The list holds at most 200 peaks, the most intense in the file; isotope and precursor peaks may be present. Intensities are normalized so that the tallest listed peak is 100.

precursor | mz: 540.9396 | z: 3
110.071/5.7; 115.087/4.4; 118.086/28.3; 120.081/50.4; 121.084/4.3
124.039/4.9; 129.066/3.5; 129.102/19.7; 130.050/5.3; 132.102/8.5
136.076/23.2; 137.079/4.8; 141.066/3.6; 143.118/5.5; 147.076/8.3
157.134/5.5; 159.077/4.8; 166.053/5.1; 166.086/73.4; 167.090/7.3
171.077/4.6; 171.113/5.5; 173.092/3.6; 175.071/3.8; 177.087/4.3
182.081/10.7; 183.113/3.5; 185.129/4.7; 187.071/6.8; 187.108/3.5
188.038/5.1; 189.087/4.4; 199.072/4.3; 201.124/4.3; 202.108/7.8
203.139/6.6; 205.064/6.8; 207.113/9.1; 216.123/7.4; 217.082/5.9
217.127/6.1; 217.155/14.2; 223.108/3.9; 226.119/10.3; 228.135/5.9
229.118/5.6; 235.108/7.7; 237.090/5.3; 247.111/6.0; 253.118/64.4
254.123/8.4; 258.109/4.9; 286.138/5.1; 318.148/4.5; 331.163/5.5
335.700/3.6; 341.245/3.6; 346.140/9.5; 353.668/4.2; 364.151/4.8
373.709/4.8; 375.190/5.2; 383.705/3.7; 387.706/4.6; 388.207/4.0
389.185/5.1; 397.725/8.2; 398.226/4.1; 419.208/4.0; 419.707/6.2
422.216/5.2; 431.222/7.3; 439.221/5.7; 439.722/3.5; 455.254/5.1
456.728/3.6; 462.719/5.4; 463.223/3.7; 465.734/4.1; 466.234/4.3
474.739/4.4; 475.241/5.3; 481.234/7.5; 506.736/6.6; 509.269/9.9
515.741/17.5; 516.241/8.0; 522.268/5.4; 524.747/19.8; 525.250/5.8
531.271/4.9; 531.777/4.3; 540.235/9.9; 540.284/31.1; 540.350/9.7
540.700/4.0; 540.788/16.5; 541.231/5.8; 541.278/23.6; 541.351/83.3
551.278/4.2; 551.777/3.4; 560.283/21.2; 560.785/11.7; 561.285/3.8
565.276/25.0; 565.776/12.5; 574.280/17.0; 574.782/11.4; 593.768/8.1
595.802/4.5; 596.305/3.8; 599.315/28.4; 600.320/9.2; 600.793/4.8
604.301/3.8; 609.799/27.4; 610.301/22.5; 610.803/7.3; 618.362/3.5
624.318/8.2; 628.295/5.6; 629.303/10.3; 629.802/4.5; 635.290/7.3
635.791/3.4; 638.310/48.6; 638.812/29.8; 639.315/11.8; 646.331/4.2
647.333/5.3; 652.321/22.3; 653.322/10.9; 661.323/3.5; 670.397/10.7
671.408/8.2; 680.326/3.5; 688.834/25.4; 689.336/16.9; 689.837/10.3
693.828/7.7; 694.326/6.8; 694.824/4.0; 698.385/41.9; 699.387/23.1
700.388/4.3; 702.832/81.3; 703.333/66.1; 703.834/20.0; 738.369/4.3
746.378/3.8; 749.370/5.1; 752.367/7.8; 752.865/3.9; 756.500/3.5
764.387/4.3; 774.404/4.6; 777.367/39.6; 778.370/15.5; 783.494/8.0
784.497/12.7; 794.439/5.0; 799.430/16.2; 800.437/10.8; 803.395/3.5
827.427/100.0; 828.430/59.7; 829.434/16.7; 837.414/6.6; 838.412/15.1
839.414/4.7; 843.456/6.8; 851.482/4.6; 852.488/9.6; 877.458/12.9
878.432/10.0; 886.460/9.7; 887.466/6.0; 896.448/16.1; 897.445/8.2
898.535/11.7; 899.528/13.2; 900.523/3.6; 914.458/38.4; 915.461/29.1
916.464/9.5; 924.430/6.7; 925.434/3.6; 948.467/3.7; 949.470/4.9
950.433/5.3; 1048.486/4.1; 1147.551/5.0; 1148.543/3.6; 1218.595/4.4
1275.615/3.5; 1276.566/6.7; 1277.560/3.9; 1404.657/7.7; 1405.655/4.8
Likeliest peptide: KGYSFGHPSSVAGEVV
Estimated probability: 99%
Alternatives: none in contention
Theoretical neutral mass: 1619.7944 Da | Precursor error: +1.6 ppm | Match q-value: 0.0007 | Precursor neutral mass: 1619.797 Da | Residues the ladder does not order: K1-H7, P8-S9
Identified fragments: b14(2+) (702.832); b14(2+) M+1 (703.333); immonium F (120.081); b13(2+) (638.310); b7 (777.367); b13(2+) M+1 (638.812); y1 (118.086); b12(2+) (609.799); b5-H2O (565.276); immonium Y (136.076); b12(2+) M+1 (610.301); b14(2+) M+2 (703.834); b10(2+) (524.747); b10-H2O(2+) (515.741); b11(2+) (574.280); b7 M+1 (778.370); y2 (217.155); b13(2+) M+2 (639.315); b11(2+) M+1 (574.782); b13-H2O(2+) (629.303); b10-H2O(2+) M+1 (516.241); b15(2+) (752.367); b14 (1404.657); b14-H2O(2+) (693.828); b9(2+) (481.234); b12(2+) M+2 (610.803); b14-H2O(2+) M+1 (694.326); int VAG (228.135); b10(2+) M+1 (525.250); immonium H (110.071); b7(2+) (389.185); int GEV (286.138); a7 (749.370); b11 (1147.551); int AGE (258.109); b14 M+1 (1405.655); immonium Y M+1 (137.079); b12-H2O(2+) (600.793); b13-H2O(2+) M+1 (629.802); b12 (1218.595); immonium F M+1 (121.084); b10 (1048.486); b14-H2O(2+) M+2 (694.824); b15(2+) M+1 (752.865); b13 (1275.615)
Further peaks fit a co-eluting peptide: ALREEVESF (2+), giving y1 (166.086); b2 (185.129); y2 (253.118); b5 (599.315); b6 (698.385); b7 (827.427); b8 (914.458)

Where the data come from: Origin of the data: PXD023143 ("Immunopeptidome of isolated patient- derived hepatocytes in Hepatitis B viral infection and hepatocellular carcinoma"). Sample source (organism): Homo sapiens. Recorded for this sample: extract: HLA-I bound peptides (immunoprecipitation). Which protease was used? None; the peptides were measured undigested. For these measurements the instrument was Orbitrap Fusion Lumos and fragmentation was done by HCD.